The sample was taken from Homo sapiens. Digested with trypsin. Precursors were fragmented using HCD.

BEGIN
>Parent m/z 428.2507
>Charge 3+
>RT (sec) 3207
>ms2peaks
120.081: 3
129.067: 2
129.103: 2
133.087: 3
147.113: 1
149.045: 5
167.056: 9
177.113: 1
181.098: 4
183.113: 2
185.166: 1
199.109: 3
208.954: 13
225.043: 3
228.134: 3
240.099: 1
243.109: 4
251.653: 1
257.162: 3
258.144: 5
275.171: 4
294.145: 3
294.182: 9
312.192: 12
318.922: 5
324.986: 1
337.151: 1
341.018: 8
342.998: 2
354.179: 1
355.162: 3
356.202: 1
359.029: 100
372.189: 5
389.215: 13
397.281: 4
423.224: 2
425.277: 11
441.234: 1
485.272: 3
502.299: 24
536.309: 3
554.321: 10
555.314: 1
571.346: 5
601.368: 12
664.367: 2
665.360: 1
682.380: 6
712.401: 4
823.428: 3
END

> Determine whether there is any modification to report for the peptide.
No, none to report.

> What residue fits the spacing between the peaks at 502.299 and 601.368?
Gap of 99.069 observed, consistent with residue mass 99.068 for valine (V).

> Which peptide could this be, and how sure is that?
PTLLEQVLNQK [99%]

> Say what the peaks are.
147.113 = y1 +K | 275.171 = y2 +Q | 389.215 = y3 +N | 502.299 = y4 +L | 251.653 = y4^2+ | 601.368 = y5 +V | 199.109 = b2 +PT | 312.192 = b3 +L | 425.277 = b4 +L | 554.321 = b5 +E | 682.380 = b6 +Q | 129.103 = y1-H2O | 257.162 = y2-H2O | 258.144 = y2-NH3 | 372.189 = y3-NH3 | 485.272 = y4-NH3 | 712.401 = y6-NH3 | 181.098 = b2-H2O | 294.182 = b3-H2O | 536.309 = b5-H2O | 664.367 = b6-H2O | 397.281 = a4 | 228.134 = QV internal | 243.109 = NQ internal

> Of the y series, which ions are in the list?
y1, y2, y3, y4 and y5.

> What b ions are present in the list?
b2, b3, b4, b5 and b6.

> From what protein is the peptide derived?
Regulatory factor X-associated protein (RFXAP, O00287), residues 224 to 234.

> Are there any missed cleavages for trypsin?
None.